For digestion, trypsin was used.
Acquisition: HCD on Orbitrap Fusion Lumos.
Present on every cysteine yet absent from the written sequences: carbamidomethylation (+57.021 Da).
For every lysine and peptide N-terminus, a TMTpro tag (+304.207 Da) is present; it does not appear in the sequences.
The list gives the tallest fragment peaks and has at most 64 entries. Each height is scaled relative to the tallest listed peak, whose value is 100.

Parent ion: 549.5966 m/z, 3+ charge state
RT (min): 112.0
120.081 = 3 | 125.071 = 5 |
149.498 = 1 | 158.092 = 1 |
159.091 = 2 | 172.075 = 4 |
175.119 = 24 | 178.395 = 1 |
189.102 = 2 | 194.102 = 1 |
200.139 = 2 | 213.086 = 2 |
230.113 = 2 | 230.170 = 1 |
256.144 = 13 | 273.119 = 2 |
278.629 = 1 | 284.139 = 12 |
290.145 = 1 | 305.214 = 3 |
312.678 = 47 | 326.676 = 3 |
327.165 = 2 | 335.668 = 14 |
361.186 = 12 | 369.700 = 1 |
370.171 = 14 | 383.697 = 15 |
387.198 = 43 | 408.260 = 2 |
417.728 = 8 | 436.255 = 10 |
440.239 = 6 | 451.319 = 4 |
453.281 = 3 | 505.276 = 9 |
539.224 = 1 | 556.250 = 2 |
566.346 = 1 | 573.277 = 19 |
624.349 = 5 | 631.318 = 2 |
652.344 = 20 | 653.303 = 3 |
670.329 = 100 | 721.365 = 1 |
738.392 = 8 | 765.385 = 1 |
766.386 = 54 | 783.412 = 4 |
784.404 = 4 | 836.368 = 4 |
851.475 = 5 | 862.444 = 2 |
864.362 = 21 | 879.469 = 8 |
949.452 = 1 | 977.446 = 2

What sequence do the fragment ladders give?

The precursor at m/z 549.5966, charge 3+, has a neutral mass of 1645.768 Da.

With water plus a proton (19.018) as the starting point, the y ladder from the C-terminus reads:
y1 175.119: +156.101 = R
y2 290.145: +115.026 = D
y3 387.198: +97.053 = P
y4 573.277: +186.079 = W
y5 670.329: +97.052 = P
y6 783.412: +113.083 = L/I
Gap between the last y ion and the whole peptide (MH+): 863.36 = a stretch that the mass alone does not identify

Stepping through the b ions from the N-terminus, beginning from a proton (1.007):
b1 436.255: +435.248 = M with the terminal +304.21
b? 864.362: +428.107 = a stretch that the mass alone does not identify
b? 977.446: +113.084 = L/I

Result: M[428.107]LPWPDR, incomplete where a mass is shown. Leu and Ile weigh the same, so both are written L.

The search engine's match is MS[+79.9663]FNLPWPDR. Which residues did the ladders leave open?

Gap 428.107 -> S[+79.9663]FN (428.110)
Whole peptide: calculated 1645.765 Da, measured 1645.768.

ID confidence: very high
Peak annotations: y1 (175.119), y2 (290.145), y3 (387.198), y3++ (194.102), y4 (573.277), y5 (670.329), y5++ (335.668), y6 (783.412), b1 (436.255), b4 (864.362), b5 (977.446), y1-NH3 (158.092), y2-NH3 (273.119), y3-NH3 (370.171), y4-NH3 (556.250), y4-NH3++ (278.629), y5-NH3 (653.303), y6-NH3++ (383.697), b2-H3PO4 (505.276), b3-H3PO4 (652.344), b4-H3PO4 (766.386), b5-H3PO4 (879.469), a1 (408.260), a4 (836.368), a5 (949.452), internal-PD (213.086), internal-PW-CO (256.144), internal-PW (284.139), F immonium (120.081), W immonium (159.091), cleaved tag (305.214)